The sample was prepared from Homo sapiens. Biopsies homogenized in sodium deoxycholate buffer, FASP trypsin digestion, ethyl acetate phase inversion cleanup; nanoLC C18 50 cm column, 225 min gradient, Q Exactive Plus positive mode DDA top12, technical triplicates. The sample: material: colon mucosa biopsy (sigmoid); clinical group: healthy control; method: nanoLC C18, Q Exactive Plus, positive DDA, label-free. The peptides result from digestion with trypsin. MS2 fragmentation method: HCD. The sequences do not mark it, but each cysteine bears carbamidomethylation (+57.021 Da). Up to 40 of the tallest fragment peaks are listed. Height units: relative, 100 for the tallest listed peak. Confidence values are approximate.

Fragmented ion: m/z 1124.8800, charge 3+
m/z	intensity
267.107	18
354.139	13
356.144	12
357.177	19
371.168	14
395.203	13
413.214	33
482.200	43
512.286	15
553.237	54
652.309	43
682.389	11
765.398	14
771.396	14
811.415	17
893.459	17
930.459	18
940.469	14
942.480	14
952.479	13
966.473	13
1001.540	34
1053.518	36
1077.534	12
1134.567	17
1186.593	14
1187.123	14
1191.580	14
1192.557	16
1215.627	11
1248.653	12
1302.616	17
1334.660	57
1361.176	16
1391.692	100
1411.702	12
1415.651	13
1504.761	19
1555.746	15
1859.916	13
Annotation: 413.214 [y3 +HEK]; 512.286 [y4 +V]; 682.389 [y6 +GL]; 940.469 [y8 +EE]; 1077.534 [y9 +H]; 1134.567 [y10 +G]; 1191.580 [y11 +G]; 354.139 [b3 +SEH]; 482.200 [b4 +Q]; 553.237 [b5 +A]; 652.309 [b6 +V]; 765.398 [b7 +L]; 893.459 [b8 +Q]; 395.203 [y3-H2O]; 1302.616 [y12-NH3]; 1391.692 [b13-H2O]; 1504.761 [b14-H2O]; 267.107 [int(EH)]; 371.168 [int(QQGG)]
Suggested sequence: SEHQAVLQSLSQTIECLQQGGHEEGLVHEK as its M+1 isotope [possible]; or SEHQAVLQSLSQTIECLQ[Deamidated]QGGHEEGLVHEK [unlikely]; or SEHQAVLQSLSQTIECLQQ[Deamidated]GGHEEGLVHEK [unlikely]
Precursor neutral mass: 3371.618 Da (M+1 peak)